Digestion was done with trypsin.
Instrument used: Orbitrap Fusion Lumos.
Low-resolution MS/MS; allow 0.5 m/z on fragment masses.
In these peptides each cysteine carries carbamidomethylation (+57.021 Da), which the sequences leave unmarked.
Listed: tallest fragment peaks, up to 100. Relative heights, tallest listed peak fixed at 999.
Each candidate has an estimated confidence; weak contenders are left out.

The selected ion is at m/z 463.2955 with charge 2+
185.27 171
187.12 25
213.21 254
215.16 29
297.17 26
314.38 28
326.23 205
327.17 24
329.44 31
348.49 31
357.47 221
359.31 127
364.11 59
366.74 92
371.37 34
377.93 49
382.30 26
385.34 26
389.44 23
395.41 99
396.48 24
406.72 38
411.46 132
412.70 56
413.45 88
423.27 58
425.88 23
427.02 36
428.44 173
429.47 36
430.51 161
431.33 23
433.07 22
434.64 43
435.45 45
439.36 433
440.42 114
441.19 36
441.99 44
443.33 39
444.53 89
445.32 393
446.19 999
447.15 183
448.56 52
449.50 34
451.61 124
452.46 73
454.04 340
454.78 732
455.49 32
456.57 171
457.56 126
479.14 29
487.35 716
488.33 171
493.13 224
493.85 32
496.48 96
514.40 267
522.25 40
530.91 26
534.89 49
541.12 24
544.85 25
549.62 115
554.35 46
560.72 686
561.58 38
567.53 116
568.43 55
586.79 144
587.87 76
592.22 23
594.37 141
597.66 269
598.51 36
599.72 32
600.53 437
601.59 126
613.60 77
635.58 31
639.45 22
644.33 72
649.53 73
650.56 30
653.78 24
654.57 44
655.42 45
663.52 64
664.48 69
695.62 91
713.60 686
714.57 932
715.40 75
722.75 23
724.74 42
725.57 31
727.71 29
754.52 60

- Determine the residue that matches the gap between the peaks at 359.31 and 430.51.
  The gap equals 71.20 and corresponds to alanine (A), which has a residue mass of 71.04.

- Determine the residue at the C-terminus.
  Arginine, i.e. R.

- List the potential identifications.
  LVLLGASPR (99%)

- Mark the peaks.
  359.31 is y3, 430.51 is y4, 487.35 is y5, 600.53 is y6, 713.60 is y7, 357.47 is y7++, 213.21 is b2, 326.23 is b3, 439.36 is b4, 496.48 is b5, 567.53 is b6, 654.57 is b7, 185.27 is a2, 454.78 is precursor-H2O++, 431.33 is y4 M+1, 440.42 is b4 M+1, 488.33 is y5 M+1, 568.43 is b6 M+1, 601.59 is y6 M+1

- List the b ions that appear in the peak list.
  b2, b3, b4, b5, b6 and b7.